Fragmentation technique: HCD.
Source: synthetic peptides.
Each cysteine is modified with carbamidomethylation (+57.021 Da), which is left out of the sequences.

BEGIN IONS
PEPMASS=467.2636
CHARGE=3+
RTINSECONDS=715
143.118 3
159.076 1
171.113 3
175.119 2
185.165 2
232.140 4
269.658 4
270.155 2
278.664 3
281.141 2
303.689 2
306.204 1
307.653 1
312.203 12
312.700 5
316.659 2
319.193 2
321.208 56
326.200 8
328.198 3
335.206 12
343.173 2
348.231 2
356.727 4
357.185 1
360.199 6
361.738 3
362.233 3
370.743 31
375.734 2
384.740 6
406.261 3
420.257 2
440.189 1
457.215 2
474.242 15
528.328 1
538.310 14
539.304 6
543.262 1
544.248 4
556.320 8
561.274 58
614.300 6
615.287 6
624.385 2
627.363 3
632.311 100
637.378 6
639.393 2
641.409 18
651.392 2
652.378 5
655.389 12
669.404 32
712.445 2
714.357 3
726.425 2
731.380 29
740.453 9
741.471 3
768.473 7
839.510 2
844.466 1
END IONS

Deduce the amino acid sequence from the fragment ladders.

The neutral mass calculated from the precursor m/z 467.2636 and charge 3+ is 1398.769 Da.

From the C-terminus, the y series, with water plus one proton (19.018) as its origin:
y1 175.119: +156.101 = R
y2 232.140: +57.021 = G
y3 360.199: +128.059 = Q
y4 474.242: +114.043 = N
y5 561.274: +87.032 = S
y6 632.311: +71.037 = A
y7 731.380: +99.069 = V
y8 844.466: +113.086 = L/I
Difference between MH+ and the last y ion: 555.31 = a gap that this step does not resolve

b ladder, starting at 1.007 for a proton, read from the N-terminus:
b(n) 556.320: +555.313 = a gap that this step does not resolve
b(n) 669.404: +113.084 = L/I
b(n) 768.473: +99.069 = V
b(n) 839.510: +71.037 = A

What the steps support is [555.313]LVASNQGR; they leave the rest open. Read L as L or I.

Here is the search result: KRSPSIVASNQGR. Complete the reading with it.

555.313: KRSPS, 555.313 by calculation
The peptide's calculated mass is 1398.769 Da.

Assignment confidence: 0.99
Assignments: 175.119 = y1; 232.140 = y2; 360.199 = y3; 474.242 = y4; 561.274 = y5; 281.141 = y5²⁺; 632.311 = y6; 316.659 = y6²⁺; 731.380 = y7; 844.466 = y8; 556.320 = b5; 278.664 = b5²⁺; 669.404 = b6; 335.206 = b6²⁺; 768.473 = b7; 384.740 = b7²⁺; 839.510 = b8; 420.257 = b8²⁺; 343.173 = y3-NH3; 457.215 = y4-NH3; 543.262 = y5-H2O; 544.248 = y5-NH3; 614.300 = y6-H2O; 615.287 = y6-NH3; 307.653 = y6-H2O²⁺; 714.357 = y7-NH3; 357.185 = y7-H2O²⁺; 538.310 = b5-H2O; 269.658 = b5-H2O²⁺; 651.392 = b6-H2O; 652.378 = b6-NH3; 326.200 = b6-H2O²⁺; 375.734 = b7-H2O²⁺; 528.328 = a5; 641.409 = a6; 143.118 = internal VA-CO; 159.076 = internal AS; 171.113 = internal VA